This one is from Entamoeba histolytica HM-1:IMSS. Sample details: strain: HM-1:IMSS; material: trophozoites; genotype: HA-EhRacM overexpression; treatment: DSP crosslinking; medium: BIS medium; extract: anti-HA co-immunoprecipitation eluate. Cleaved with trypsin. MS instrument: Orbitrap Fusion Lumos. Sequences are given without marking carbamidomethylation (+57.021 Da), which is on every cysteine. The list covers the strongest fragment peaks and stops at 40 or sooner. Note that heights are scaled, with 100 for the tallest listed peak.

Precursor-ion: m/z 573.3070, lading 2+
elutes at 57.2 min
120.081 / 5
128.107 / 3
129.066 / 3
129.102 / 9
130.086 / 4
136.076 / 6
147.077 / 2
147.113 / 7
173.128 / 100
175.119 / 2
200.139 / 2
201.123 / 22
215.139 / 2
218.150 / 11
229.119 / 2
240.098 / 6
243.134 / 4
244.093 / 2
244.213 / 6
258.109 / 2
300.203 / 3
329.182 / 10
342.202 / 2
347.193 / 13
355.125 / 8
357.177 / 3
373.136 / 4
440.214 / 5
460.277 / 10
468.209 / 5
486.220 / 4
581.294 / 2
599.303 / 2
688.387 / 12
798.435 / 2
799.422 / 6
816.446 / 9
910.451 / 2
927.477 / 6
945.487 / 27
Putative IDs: {"SIEQDLIEAK": "99%"}
Modified residues: none
Calculated mass: 1144.5976 Da
Mass error: +1.6 ppm
Source protein: Beta'-coat protein (EHI_118050, C4LYY9)
Residues: 802-811
Interpreted peaks:
147.11 y1
218.15 y2
347.19 y3
460.28 y4
688.39 y6
816.45 y7
945.49 y8
201.12 b2
799.42 b7
129.10 y1-H2O
130.09 y1-NH3
200.14 y2-H2O
329.18 y3-H2O
798.44 y7-H2O
927.48 y8-H2O
440.21 b4-H2O
910.45 b8-H2O
173.13 a2
215.14 internal IE-CO
229.12 internal DL
240.10 internal EQ-H2O
243.13 internal IE
244.09 internal QD
258.11 internal EQ
342.20 internal DLI
355.13 internal EQD-H2O
357.18 internal QDL
373.14 internal EQD
486.22 internal IEQD